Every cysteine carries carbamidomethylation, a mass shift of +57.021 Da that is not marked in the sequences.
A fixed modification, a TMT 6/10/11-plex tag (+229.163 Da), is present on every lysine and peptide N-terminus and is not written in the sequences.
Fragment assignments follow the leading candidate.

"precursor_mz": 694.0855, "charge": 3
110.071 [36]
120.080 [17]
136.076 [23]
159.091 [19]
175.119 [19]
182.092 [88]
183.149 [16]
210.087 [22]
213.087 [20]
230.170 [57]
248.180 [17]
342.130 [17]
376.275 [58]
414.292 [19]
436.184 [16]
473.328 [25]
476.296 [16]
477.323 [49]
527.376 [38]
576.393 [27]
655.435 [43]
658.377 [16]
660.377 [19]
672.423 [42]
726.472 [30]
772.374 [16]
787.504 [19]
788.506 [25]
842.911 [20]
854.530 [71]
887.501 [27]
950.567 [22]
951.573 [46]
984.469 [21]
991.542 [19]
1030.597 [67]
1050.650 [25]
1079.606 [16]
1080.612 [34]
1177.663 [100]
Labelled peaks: 230.170 = intact tag; 342.130 = PDE internal; 376.275 = y1; 414.292 = b2; 477.323 = y2; 527.376 = b3; 576.393 = y3; 655.435 = b4; 726.472 = b5; 854.530 = b6; 1030.597 = y7; 1050.650 = b8
Candidate: LALQAQPVPDELVTK
Est. probability: 99%
Competing matches: none in contention
PTMs: only the fixed ones
Formula: C89[13C]8H164N20[15N]2O27
Calculated monoisotopic mass: 2079.2345 Da
Backbone bonds with an ion: 9 of 14
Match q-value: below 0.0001
Protein match: Ankyrin 1 (ANK1, A0ABI8A0S6)
Position in protein: 1146-1160
Organism: Felis catus

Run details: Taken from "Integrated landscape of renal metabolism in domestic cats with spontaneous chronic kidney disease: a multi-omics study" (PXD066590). Source organism: Felis catus. Experimental condition: material: kidney medulla. Protease for the digest: trypsin. Instrument: Orbitrap Fusion Lumos.